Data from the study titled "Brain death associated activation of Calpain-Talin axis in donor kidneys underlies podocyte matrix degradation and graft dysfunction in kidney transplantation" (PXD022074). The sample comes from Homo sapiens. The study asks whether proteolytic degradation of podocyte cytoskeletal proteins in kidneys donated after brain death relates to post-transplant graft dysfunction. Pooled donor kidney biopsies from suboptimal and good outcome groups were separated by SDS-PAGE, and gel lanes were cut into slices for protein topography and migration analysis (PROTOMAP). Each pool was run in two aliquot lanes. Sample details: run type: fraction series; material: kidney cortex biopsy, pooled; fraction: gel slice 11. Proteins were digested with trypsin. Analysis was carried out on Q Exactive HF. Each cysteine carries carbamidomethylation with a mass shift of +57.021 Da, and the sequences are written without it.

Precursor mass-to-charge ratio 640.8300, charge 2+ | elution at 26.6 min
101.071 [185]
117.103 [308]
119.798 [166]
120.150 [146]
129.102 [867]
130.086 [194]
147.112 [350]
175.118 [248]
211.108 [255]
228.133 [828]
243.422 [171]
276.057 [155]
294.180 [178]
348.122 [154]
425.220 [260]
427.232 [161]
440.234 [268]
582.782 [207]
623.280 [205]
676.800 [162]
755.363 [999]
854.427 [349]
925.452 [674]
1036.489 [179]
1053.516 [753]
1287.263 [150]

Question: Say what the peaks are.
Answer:
175.118  y(1) +R
440.234  y(3) +HQ
755.363  y(5) +WE
854.427  y(6) +V
925.452  y(7) +A
1053.516  y(8) +Q
228.133  b(2) +VQ
427.232  b(4) +QA
1036.489  y(8)-NH3
582.782  y(9)-NH3(2+)
211.108  b(2)-NH3
101.071  imm Q

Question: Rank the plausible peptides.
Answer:
- VQQAVWEHQR (99%)

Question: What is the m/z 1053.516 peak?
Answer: What appears at m/z 1053.516 is y(8), namely the last 8 residues (QAVWEHQR), charge 1+.

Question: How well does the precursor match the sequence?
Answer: Against the calculated m/z of 640.8284, the error is +2.6 ppm.

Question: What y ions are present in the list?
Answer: y1, y3, y5, y6, y7 and y8.